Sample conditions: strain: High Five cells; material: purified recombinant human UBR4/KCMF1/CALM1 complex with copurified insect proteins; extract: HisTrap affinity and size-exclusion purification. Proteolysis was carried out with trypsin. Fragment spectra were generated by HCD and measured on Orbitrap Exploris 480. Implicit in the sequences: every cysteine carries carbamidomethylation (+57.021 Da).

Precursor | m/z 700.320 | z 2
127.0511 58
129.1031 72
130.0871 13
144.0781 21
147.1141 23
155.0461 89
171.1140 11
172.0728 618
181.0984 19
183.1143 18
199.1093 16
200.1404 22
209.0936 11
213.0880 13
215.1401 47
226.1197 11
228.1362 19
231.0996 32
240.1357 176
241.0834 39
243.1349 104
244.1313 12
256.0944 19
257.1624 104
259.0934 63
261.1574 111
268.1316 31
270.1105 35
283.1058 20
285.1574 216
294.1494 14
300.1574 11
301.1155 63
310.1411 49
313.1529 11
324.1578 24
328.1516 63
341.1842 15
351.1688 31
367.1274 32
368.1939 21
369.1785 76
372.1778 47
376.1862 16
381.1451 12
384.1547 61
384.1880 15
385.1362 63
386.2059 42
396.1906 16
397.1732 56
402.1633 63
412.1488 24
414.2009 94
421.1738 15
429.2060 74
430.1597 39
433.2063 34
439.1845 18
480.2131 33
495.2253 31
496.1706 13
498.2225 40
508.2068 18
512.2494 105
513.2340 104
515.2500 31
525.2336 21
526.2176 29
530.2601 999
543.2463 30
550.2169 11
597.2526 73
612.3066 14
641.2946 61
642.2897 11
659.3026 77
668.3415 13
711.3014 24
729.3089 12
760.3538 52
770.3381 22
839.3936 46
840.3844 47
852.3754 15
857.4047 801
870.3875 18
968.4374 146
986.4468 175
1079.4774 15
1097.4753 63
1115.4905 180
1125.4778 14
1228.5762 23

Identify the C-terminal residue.
Lysine (K).

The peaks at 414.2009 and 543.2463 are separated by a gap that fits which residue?
Delta = 129.0454; match: glutamate (E) (residue mass 129.0426).

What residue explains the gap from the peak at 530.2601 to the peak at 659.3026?
Observed 129.0425, residue mass 129.0426, matched to glutamate (E).

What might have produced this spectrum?
GNIEEPTEPGDNK
Estimated confidence: very strong, 99%
Other candidates: none in contention

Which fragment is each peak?
129.1031 y(1)-H2O
130.0871 y(1)-NH3
144.0781 a(2)
147.1141 y(1)
155.0461 b(2)-NH3
171.1140 PT-CO internal
172.0728 b(2)
181.0984 PT-H2O internal
199.1093 PT internal
200.1404 NI-CO internal
213.0880 TE-H2O internal
215.1401 IE-CO internal
228.1362 NI internal
231.0996 TE internal
241.0834 EE-H2O internal
243.1349 IE internal
244.1313 y(2)-NH3
257.1624 a(3)
259.0934 EE internal
261.1574 y(2)
268.1316 b(3)-NH3
270.1105 PGD internal
285.1574 b(3)
310.1411 EPT-H2O internal
328.1516 EPT internal
372.1778 IEE internal
376.1862 y(3)
384.1547 PGDN internal
386.2059 a(4)
396.1906 b(4)-H2O
397.1732 b(4)-NH3
414.2009 b(4)
429.2060 y(8)++
433.2063 y(4)
512.2494 y(5)-H2O
513.2340 y(5)-NH3
515.2500 a(5)
525.2336 b(5)-H2O
526.2176 b(5)-NH3
530.2601 y(5)
543.2463 b(5)
597.2526 PTEPGD internal
641.2946 y(6)-H2O
659.3026 y(6)
760.3538 y(7)
839.3936 y(8)-H2O
840.3844 y(8)-NH3
852.3754 b(8)-H2O
857.4047 y(8)
870.3875 b(8)
968.4374 y(9)-H2O
986.4468 y(9)
1097.4753 y(10)-H2O
1115.4905 y(10)
1228.5762 y(11)

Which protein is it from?
Protein PRRC2C-like (LOC113493000, A0A7E5VE28), residues 1415 to 1427.

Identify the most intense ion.
The signal at m/z 530.2601 is annotated y(5): the last 5 residues (PGDNK), charge 1+.